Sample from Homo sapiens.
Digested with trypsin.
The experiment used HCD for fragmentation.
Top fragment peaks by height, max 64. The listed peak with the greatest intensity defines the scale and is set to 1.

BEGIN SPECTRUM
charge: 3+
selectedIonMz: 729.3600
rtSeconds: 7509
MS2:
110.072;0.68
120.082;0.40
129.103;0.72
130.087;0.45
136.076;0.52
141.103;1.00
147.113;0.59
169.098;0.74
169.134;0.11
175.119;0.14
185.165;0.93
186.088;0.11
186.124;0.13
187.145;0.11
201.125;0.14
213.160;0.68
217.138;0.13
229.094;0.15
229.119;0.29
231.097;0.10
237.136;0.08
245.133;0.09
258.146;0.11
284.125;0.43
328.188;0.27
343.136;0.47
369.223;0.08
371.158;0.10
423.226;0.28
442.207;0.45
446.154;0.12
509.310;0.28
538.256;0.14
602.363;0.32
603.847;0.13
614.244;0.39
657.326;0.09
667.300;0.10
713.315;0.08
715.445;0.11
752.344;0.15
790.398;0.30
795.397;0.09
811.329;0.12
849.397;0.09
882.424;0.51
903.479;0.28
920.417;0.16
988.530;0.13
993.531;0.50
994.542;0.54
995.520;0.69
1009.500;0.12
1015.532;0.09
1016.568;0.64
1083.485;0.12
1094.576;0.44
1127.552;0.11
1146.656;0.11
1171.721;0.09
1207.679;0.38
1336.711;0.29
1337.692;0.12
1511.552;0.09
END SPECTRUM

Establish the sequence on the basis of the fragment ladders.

A neutral mass of 2185.058 Da follows from the precursor at m/z 729.3600 with charge 3+.

Reading from the C-terminal end, the y series starts at water plus a proton (19.018):
y1 147.113: +128.095 = K
y3 423.226: +276.113 = possibly E + F
y4 538.256: +115.030 = D
y5 667.300: +129.044 = E
y6 795.397: +128.097 = K
y7 882.424: +87.027 = S
y8 995.520: +113.096 = L/I
y9 1094.576: +99.056 = V
y10 1207.679: +113.103 = L/I
y11 1336.711: +129.032 = E
From: last y ion; to: whole peptide (MH+); difference: 849.35 = a gap that this step does not resolve

b-ion ladder, read starting at the N-terminus, from a single proton (1.007):
b2 169.098: +168.091 = possibly A + P
b3 284.125: +115.027 = D
b4 371.158: +87.033 = S
b6 614.244: +243.086 = possibly D + Q, or E + N, or G + W
b7 713.315: +99.071 = V

Given the precursor mass, the b ion at 713.315 and the y ion at 1336.711 break bonds that are 137.05 apart: H

These singly charged ions give only part of the sequence: [gap 168.091]DS[gap 243.086]VHELVLSKED[gap 276.113]K. Any L could be I.

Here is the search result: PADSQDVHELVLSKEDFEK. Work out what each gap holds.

- PA: calculated 168.090, observed 168.091
- QD: calculated 243.086, observed 243.086
- FE: calculated 276.111, observed 276.113
The peptide's calculated mass is 2185.054 Da.

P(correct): 0.99
Fragment annotation: 141.103 (a2), 185.165 (int(LV-CO)), 169.098 (b2), 129.103 (y1-H2O), 995.520 (y8), 110.072 (imm H), 213.160 (int(LV)), 147.113 (y1), 882.424 (y7), 130.087 (y1-NH3), 1094.576 (y9), 284.125 (b3), 120.082 (imm F), 614.244 (b6), 1207.679 (y10), 1336.711 (y11), 423.226 (y3), 538.256 (y4), 201.125 (int(LS)), 446.154 (int(DSQD)), 1009.500 (y17^2), 258.146 (y2-H2O), 667.300 (y5), 371.158 (b4), 795.397 (y6), 713.315 (b7), 237.136 (int(VH))